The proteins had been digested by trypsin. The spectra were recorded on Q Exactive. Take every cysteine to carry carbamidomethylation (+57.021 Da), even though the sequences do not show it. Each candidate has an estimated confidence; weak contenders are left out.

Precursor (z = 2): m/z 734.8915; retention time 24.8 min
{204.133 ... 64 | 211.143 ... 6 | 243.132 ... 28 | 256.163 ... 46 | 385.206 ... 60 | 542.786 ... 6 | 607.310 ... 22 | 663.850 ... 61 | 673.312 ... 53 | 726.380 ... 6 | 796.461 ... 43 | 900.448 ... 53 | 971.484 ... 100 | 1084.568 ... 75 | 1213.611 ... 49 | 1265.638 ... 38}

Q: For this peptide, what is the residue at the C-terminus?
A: Lysine, K.

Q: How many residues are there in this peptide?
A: Peptide length = 14 residues.

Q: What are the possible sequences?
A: AALELAARPENEGK
Posterior probability: 99%

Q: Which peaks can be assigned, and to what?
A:
204.133 → y2
243.132 → int LE
256.163 → b3
385.206 → b4
542.786 → y10++
607.310 → y11++
663.850 → y12++
673.312 → y6
726.380 → p-NH3++
796.461 → b8
900.448 → y8
971.484 → y9
1084.568 → y10
1213.611 → y11
1265.638 → b12

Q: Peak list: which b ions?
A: b3, b4, b8 and b12.

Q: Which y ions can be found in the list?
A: y2, y6, y8, y9, y10, y11 and y12.

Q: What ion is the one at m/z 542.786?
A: The identity of the m/z 542.786 peak is y10++: the last 10 residues (LAARPENEGK), charge 2+.

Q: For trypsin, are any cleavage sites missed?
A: Missed cleavages: none.